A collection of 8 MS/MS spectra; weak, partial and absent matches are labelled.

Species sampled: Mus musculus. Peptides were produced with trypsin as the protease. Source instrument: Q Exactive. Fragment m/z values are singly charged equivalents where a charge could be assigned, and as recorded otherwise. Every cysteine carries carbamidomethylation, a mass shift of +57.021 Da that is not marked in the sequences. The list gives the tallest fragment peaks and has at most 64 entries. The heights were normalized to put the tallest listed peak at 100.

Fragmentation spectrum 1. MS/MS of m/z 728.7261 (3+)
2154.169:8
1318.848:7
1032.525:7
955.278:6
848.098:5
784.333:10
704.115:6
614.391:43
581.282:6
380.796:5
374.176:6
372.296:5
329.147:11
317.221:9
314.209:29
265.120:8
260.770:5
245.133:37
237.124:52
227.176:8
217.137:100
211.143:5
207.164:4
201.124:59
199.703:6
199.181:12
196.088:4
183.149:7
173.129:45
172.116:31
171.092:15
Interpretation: SLISCGVYIFSLKLNQWR, probability 60%
Assignments:
245.133  y3++ +QWR
201.124  b2 +SL
314.209  b3 +I
173.129  a2

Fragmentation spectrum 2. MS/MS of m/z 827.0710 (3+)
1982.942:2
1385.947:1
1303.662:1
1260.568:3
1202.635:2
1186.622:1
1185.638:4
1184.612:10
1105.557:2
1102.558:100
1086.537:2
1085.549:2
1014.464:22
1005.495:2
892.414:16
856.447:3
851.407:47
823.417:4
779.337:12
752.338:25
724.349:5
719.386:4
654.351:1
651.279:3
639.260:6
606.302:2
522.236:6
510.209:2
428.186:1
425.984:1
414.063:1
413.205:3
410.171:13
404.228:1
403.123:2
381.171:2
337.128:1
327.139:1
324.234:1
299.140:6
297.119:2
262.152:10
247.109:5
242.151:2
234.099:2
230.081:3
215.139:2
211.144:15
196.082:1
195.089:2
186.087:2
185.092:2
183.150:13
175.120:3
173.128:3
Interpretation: HGWEELVYYTVPLIQEMESR, probability 99%
Assignments:
175.120  y1 +R
262.152  y2 +S
522.236  y4 +ME
651.279  y5 +E
779.337  y6 +Q
892.414  y7 +I
1102.558  y9 +PL
195.089  b2 +HG
381.171  b3 +W
510.209  b4 +E
639.260  b5 +E
752.338  b6 +L
851.407  b7 +V
1014.464  b8 +Y
1184.612  y10-NH3
1260.568  b10-H2O
724.349  a6
823.417  a7
183.150  internal PL-CO
211.144  internal PL
242.151  internal IQ
410.171  internal YYT-H2O
428.186  internal YYT

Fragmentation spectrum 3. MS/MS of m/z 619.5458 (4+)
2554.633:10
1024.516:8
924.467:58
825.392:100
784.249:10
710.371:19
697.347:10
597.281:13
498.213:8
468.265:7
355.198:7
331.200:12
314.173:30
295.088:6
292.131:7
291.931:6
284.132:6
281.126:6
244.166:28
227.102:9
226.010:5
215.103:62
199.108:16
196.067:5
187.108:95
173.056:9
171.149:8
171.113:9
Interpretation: GDGPWYQFPTPEKEFIDHSPK, probability 60%
Assignments:
244.166  y2 +PK
331.200  y3 +S
468.265  y4 +H
173.056  b2 +GD
314.173  y3-NH3

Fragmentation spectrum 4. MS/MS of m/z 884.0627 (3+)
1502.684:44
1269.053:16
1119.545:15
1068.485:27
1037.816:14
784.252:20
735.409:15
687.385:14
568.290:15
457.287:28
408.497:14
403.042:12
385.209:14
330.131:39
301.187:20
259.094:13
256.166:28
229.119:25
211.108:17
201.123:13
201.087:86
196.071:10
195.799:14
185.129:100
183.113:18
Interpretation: ALAEEVEVQDGPNDDGEM[+15.9949]FMRPGK, probability 80%; or ALAEEVEVQDGPNDDGEMFM[+15.9949]RPGK, probability 10%
Assignments (first sequence):
301.187  y3 +PGK
457.287  y4 +R
735.409  y6 +FM
1068.485  y9 +GEM[+15.9949]
185.129  b2 +AL
256.166  b3 +A
385.209  b4 +E
330.131  internal AEE

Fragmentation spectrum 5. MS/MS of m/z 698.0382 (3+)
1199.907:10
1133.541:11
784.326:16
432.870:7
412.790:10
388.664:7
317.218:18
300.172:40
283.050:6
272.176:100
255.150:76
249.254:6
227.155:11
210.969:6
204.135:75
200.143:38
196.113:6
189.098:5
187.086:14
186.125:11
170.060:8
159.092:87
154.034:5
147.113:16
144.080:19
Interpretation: WLAVDHENVRPDMVLLGK, probability 60%
Assignments:
147.113  y1 +K
204.135  y2 +G
317.218  y3 +L
300.172  b2 +WL
186.125  y2-H2O
272.176  a2
159.092  W immonium

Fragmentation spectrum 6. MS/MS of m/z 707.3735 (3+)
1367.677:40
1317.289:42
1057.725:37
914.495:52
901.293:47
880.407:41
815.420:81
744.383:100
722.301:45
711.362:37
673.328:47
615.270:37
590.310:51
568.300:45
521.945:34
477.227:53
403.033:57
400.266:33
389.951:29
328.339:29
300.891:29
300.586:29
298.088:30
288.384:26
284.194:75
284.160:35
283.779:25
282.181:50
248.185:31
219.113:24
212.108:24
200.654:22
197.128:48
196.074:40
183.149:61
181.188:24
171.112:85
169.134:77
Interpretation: VAIYMPVSPLAVAAM[+15.9949]LACAR, probability 40%; or VAIYM[+15.9949]PVSPLAVAAMLACAR, probability 20%
Assignments (first sequence):
477.227  y4
590.310  y5 +L
171.112  b2 +VA
284.194  b3 +I
744.383  y7-CH4SO
815.420  y8-CH4SO

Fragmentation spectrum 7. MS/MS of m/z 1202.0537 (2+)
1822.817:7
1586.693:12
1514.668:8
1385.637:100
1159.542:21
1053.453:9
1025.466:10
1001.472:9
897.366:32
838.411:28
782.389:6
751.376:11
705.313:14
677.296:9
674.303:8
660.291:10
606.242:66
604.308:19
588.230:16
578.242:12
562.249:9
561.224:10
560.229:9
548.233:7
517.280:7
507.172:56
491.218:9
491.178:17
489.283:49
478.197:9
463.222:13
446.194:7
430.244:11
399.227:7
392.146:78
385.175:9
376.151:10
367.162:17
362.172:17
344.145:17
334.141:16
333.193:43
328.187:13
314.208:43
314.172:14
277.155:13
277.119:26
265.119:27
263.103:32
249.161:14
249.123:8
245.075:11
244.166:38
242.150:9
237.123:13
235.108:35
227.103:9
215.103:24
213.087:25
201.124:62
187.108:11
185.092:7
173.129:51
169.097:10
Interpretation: VDFEDVIAEPEGTYSFDGVWK, probability 99%
Assignments:
333.193  y2 +WK
489.283  y4 +GV
604.308  y5 +D
751.376  y6 +F
838.411  y7 +S
1001.472  y8 +Y
1159.542  y10 +GT
1385.637  y12 +PE
1514.668  y13 +E
215.103  b2 +VD
362.172  b3 +F
491.218  b4 +E
606.242  b5 +D
705.313  b6 +V
588.230  b5-H2O
187.108  a2
463.222  a4
578.242  a5
314.172  internal IAE
328.187  internal DVI
344.145  internal EDV
385.175  internal PEGT
392.146  internal DFE
399.227  internal DVIA
507.172  internal DFED
548.233  internal PEGTY

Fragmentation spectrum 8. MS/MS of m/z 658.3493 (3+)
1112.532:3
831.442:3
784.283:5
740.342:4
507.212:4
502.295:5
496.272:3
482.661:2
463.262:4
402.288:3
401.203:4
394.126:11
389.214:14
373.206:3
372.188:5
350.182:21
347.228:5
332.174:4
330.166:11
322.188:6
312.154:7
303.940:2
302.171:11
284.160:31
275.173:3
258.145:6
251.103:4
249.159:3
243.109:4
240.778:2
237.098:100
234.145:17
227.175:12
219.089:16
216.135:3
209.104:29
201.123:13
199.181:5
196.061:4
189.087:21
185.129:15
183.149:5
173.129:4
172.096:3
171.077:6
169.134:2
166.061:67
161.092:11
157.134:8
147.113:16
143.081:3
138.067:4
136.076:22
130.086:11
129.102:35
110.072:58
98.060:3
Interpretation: KENAAALEELLKEYHSK, probability 90%
Assignments:
147.113  y1 +K
234.145  y2 +S
258.145  b2 +KE
372.188  b3 +N
129.102  y1-H2O
130.086  y1-NH3
216.135  y2-H2O
110.072  H immonium
136.076  Y immonium